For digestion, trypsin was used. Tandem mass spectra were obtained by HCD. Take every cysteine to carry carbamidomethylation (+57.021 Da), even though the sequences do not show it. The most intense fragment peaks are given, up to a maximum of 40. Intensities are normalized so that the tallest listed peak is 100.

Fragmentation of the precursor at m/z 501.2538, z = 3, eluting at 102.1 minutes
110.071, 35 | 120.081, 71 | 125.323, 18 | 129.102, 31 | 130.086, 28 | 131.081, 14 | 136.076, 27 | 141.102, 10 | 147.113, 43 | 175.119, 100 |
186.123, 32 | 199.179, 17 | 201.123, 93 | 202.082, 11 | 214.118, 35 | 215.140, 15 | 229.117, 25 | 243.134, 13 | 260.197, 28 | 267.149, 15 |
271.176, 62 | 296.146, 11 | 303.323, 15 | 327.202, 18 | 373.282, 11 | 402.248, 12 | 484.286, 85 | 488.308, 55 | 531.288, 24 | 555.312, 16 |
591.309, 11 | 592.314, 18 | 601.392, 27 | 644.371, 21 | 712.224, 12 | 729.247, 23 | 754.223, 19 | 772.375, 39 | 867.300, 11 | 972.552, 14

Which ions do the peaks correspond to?
147.113: y(1) +K
260.197: y(2) +L
373.282: y(3) +I
488.308: y(4) +D
601.392: y(5) +L
972.552: y(8) +EEL
555.312: y(9)++ +H
129.102: y(1)-H2O
130.086: y(1)-NH3
202.082: a(2)
110.071: H immonium
136.076: Y immonium

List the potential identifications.
NDYHEELLDILK (confidence 99%)

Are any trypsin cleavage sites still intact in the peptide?
The peptide contains none.

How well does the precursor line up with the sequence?
Expected m/z 501.2560; deviation -4.3 ppm.

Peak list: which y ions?
y1, y2, y3, y4, y5, y8 and y9.

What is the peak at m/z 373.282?
The peak at m/z 373.282 is assigned to y(3), which represents the last 3 residues (ILK), charge 1+.